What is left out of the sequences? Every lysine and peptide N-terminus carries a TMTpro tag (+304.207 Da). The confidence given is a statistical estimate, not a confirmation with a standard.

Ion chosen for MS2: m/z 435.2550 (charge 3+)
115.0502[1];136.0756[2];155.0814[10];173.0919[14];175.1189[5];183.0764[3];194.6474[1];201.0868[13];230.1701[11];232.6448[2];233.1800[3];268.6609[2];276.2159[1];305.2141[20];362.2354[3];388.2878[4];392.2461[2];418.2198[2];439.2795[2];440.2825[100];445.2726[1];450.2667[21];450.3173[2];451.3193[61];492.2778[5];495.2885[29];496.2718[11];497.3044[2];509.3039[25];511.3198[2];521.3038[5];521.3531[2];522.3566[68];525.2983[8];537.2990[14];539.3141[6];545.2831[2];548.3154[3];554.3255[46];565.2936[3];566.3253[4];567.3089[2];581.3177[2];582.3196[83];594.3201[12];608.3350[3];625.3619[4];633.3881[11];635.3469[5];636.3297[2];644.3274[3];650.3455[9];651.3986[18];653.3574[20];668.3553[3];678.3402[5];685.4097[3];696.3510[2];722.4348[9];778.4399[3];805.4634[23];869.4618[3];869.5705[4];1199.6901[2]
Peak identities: {"582.3196": "b3", "451.3193": "y1", "554.3255": "a3", "653.3574": "b4", "305.2141": "intact tag", "651.3986": "y3", "633.3881": "y3-H2O", "722.4348": "y4", "635.3469": "b4-H2O", "625.3619": "a4", "362.2354": "b1", "136.0756": "Y immonium"}
Match: GGYAAEK (confidence 75%) / GGYAEAK (confidence 10%) / something else (confidence 15%)
The peaks leave doubt about the order of one residue pair.
Measured neutral mass: 1302.743 Da

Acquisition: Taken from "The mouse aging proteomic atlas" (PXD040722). The material is from Mus musculus. Conditions of this sample: strain: C57BL/6J; genotype: wild type; mixed in run: ages 6, 15, 24 and 30 months. Protease: trypsin. MS/MS acquired on Orbitrap Fusion Lumos.